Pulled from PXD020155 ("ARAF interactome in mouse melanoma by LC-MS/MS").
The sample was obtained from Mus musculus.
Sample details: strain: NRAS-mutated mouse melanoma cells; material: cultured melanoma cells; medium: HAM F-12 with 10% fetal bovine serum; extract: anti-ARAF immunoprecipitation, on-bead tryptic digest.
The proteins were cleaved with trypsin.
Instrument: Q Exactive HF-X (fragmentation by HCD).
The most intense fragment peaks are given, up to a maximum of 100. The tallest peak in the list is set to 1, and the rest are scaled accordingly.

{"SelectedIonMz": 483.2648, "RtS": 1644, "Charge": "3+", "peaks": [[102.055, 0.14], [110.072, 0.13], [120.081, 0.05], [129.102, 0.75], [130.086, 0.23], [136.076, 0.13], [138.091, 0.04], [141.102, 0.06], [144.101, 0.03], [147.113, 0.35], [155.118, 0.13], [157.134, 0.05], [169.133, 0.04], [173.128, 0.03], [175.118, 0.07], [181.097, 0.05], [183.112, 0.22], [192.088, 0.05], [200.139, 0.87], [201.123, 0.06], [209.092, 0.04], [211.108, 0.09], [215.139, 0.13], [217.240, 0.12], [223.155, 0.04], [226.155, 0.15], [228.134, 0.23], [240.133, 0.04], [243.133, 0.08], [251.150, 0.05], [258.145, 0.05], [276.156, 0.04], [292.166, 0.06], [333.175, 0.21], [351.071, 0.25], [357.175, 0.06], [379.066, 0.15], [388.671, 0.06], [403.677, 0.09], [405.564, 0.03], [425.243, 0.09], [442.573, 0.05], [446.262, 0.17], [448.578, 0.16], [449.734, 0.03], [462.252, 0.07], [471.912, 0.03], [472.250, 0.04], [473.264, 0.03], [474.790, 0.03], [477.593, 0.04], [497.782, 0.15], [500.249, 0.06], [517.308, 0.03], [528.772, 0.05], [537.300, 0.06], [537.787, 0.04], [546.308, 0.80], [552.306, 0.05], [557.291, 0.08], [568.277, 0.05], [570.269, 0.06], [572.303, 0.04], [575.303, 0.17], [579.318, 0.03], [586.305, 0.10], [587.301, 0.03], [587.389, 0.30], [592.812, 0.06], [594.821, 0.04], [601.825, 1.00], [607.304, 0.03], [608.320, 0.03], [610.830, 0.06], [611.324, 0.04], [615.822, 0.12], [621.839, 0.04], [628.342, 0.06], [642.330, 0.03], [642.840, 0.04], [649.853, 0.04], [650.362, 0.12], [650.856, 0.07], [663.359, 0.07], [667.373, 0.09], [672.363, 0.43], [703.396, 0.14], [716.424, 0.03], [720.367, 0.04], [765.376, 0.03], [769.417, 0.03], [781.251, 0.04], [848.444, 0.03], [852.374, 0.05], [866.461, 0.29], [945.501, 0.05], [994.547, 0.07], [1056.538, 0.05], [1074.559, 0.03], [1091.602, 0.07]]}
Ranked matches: {"NLEPKYKELGEK": "99%"}
Modifications: none | Monoisotopic mass: 1446.7718 Da | Error: +0.5 ppm | Matched intensity: 59% | Backbone bonds with an ion: 11 of 11 | Stretches of unproven order: none
Explained peaks: 147.11 -> y1 | 276.16 -> y2 | 333.18 -> y3 | 446.26 -> y4 | 575.30 -> y5 | 703.40 -> y6 | 866.46 -> y7 | 994.55 -> y8 | 497.78 -> y8(2+) | 1091.60 -> y9 | 546.31 -> y9(2+) | 610.83 -> y10(2+) | 667.37 -> y11(2+) | 228.13 -> b2 | 357.18 -> b3 | 129.10 -> y1-H2O | 130.09 -> y1-NH3 | 258.15 -> y2-H2O | 557.29 -> y5-H2O | 848.44 -> y7-H2O | 537.30 -> y9-H2O(2+) | 537.79 -> y9-NH3(2+) | 601.83 -> y10-H2O(2+) | 211.11 -> b2-NH3 | 642.33 -> b11-H2O(2+) | 200.14 -> a2 | 477.59 -> precursor-NH3(3+) | 215.14 -> internal LE-CO | 226.16 -> internal PK | 243.13 -> internal LE | 292.17 -> internal KY | 102.06 -> imm E | 136.08 -> imm Y